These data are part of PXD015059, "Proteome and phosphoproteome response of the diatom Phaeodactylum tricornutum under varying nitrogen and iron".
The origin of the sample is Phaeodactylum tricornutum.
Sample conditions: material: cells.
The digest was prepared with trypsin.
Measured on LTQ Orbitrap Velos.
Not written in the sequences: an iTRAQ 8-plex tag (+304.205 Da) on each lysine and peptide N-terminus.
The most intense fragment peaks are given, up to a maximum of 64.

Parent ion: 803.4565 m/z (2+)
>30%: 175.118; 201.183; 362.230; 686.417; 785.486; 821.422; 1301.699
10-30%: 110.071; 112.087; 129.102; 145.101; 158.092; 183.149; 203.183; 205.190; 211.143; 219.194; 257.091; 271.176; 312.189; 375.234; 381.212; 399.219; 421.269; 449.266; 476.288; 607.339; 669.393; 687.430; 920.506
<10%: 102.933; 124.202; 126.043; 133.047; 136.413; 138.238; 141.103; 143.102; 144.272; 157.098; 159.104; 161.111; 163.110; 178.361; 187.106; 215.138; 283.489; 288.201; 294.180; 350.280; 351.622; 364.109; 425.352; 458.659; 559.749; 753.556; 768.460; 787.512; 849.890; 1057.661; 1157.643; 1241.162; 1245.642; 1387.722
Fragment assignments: {"175.118": "y1 +R", "288.201": "y2 +L", "375.234": "y3 +S", "476.288": "y4 +T", "686.417": "y6 +PI", "785.486": "y7 +V", "1157.643": "y11", "362.230": "b1 +G", "449.266": "b2 +S", "607.339": "b4 +TG", "821.422": "b6 +VD", "920.506": "b7 +V", "158.092": "y1-17", "271.176": "y2-17", "669.393": "y6-17", "768.460": "y7-17", "421.269": "a2", "129.102": "internal-GV-28", "157.098": "internal-GV", "183.149": "internal-PI-28", "211.143": "internal-PI", "215.138": "internal-IT", "294.180": "internal-PIT-18", "312.189": "internal-PIT", "112.087": "imm. R-17"}
Candidate sequences:
* GSTGVDVPITSLR, probability 0.99
Calculated mass: 1604.9040 Da | Mass error: -3.5 ppm | Matched intensity: 58% | Cleavages seen: 9 of 12 | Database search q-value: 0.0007 | Protein match: Coatomer subunit alpha (PHATRDRAFT_21929, B7G4Z7) | Protein positions: 359-371 | Taxon: Phaeodactylum tricornutum | Observed mass: 1604.898 Da | Order taken from the database: T3-G4, V5-D6, P8-I9